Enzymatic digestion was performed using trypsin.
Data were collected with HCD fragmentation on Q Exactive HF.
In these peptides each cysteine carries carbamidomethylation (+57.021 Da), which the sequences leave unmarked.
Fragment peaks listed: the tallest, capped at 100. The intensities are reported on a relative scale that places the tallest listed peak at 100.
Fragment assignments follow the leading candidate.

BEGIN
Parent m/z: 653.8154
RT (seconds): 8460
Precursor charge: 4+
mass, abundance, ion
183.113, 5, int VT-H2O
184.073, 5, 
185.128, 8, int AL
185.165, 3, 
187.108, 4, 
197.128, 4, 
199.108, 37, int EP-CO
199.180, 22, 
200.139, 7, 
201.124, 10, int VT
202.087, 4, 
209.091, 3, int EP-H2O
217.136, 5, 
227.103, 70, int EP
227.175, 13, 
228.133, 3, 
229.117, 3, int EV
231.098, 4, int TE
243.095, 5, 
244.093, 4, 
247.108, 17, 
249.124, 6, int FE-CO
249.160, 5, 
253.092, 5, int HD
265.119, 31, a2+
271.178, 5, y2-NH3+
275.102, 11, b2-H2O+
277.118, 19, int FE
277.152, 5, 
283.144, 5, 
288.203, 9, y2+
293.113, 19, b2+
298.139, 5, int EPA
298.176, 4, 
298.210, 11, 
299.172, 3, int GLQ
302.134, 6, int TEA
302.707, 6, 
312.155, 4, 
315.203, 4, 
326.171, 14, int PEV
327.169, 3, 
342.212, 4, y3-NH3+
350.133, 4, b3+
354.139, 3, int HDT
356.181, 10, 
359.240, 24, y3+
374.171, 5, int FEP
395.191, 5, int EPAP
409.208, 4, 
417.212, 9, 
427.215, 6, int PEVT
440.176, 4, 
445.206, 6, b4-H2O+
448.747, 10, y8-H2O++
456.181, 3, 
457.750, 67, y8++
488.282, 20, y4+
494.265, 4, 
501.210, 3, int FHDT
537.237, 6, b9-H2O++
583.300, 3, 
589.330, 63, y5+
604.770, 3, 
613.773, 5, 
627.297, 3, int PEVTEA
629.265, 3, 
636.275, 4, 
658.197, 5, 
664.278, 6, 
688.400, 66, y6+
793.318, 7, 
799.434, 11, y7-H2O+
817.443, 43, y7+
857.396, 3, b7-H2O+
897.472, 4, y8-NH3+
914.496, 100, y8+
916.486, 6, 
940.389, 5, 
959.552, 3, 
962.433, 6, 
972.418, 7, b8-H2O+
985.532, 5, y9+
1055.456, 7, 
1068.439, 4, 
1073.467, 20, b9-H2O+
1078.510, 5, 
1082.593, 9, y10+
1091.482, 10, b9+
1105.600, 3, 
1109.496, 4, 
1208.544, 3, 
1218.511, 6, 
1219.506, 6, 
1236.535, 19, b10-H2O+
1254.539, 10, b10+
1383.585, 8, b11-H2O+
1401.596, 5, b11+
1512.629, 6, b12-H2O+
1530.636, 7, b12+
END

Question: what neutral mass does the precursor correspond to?
2611.232 Da, i.e. (m/z − 1.00728) × 4.

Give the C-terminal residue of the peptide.
The residue is arginine (R).

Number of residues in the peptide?
22 residues in total.

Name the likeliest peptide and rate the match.
EYGLQFHDTYFEPAPEVTEALR (confidence 99%)

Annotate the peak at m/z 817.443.
m/z 817.443: y7+, the last 7 residues (EVTEALR), charge 1+.